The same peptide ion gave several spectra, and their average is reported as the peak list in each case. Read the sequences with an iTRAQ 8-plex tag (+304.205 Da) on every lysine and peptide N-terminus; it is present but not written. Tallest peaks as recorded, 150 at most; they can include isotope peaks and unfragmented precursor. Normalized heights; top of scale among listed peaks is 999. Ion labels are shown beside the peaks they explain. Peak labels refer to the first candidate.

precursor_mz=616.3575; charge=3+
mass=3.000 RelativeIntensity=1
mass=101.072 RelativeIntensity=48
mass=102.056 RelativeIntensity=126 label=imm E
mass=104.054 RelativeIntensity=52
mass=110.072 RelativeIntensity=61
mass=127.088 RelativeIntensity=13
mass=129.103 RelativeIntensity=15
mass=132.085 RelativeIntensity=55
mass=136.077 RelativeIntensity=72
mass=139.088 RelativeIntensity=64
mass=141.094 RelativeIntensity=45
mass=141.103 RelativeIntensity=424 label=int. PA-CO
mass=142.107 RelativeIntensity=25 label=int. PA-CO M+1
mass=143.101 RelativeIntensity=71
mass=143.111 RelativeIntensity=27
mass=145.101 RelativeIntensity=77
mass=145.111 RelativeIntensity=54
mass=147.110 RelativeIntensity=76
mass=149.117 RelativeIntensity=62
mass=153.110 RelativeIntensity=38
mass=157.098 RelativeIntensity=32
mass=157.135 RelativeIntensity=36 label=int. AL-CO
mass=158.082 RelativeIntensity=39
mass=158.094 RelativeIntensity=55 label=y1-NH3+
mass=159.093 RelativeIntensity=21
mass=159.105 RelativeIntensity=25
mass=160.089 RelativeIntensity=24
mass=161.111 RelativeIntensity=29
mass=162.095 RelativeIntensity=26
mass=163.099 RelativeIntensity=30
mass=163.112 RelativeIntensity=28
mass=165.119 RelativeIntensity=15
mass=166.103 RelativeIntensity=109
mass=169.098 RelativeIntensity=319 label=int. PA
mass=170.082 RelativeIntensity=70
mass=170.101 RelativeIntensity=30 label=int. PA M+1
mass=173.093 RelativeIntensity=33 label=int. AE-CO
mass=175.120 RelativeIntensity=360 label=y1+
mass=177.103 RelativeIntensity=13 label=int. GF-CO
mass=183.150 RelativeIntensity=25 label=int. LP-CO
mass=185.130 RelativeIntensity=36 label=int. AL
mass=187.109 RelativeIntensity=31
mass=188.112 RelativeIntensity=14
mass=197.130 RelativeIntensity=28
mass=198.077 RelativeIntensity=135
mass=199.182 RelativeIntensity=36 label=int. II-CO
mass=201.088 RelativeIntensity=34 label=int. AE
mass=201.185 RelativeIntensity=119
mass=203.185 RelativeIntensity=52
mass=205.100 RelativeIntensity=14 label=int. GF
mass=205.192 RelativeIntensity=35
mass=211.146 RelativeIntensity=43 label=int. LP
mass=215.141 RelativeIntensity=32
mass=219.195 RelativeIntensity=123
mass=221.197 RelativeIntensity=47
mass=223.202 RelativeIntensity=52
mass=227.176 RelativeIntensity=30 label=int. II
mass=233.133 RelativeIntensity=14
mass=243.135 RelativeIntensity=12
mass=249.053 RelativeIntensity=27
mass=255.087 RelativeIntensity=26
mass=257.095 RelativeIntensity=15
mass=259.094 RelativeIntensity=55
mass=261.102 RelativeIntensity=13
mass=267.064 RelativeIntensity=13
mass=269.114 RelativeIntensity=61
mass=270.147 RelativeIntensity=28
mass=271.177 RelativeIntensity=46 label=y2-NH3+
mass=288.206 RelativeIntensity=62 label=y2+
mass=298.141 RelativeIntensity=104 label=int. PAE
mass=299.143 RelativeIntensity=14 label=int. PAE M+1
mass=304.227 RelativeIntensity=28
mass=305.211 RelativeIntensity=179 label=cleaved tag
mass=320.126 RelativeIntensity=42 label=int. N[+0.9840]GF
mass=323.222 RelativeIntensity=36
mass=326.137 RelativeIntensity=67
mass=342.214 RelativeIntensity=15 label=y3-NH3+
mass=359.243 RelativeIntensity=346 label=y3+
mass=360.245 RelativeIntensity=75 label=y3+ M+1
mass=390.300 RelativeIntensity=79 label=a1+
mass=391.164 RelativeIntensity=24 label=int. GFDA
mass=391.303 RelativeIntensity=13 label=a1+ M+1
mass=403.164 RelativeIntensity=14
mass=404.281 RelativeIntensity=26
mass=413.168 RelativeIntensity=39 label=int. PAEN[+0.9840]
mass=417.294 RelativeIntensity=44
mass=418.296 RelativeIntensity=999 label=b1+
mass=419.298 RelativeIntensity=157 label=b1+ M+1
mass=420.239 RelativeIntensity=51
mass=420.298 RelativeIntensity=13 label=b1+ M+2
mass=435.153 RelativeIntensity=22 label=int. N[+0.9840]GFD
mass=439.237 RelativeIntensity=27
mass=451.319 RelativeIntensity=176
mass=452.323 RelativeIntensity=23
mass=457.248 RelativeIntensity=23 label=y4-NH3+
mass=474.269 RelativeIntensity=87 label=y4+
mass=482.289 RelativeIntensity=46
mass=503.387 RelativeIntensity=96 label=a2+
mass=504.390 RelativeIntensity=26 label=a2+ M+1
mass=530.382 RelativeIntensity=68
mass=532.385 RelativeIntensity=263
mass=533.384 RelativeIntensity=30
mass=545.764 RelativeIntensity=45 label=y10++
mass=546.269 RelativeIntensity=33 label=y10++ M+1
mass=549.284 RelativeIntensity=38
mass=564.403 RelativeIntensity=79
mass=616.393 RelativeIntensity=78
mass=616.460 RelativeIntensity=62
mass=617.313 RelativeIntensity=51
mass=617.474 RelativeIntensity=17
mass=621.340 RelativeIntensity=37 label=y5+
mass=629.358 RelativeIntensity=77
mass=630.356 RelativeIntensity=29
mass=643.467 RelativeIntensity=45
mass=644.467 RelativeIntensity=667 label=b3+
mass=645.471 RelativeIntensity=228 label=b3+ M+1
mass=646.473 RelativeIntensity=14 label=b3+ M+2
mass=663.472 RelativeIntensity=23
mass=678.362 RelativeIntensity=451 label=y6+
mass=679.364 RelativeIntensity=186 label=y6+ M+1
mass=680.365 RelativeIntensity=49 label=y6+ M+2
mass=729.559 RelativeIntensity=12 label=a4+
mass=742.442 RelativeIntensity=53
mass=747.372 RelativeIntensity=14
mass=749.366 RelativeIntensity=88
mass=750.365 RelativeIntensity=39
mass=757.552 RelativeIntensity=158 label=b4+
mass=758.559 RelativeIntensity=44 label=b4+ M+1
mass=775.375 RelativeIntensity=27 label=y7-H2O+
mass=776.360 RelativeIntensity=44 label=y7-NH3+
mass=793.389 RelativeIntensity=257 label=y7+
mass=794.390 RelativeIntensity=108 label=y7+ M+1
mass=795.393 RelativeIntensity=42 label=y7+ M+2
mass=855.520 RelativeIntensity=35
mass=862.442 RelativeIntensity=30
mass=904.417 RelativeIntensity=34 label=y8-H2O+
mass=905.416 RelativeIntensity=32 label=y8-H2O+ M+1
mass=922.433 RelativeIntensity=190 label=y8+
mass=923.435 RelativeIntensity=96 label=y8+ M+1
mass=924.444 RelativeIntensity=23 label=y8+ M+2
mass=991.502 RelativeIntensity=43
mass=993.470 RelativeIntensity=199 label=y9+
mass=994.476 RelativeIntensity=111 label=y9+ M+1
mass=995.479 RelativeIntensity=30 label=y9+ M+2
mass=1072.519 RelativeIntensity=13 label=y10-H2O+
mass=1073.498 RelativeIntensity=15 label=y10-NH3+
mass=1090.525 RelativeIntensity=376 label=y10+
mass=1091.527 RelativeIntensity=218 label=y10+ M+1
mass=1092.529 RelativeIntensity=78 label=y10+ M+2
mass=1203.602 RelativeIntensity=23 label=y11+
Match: LIILPAEN[+0.9840]GFDALR - 0.99
Mods: deamidation on N8; Theoretical neutral mass: 1846.0507 Da; Backbone bonds with an ion: 12 of 13; Protein match: Cytosine deaminase (codA, P25524); Order not fixed by the main ion series: none

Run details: Species of origin: Escherichia coli. Precursors were fragmented using HCD.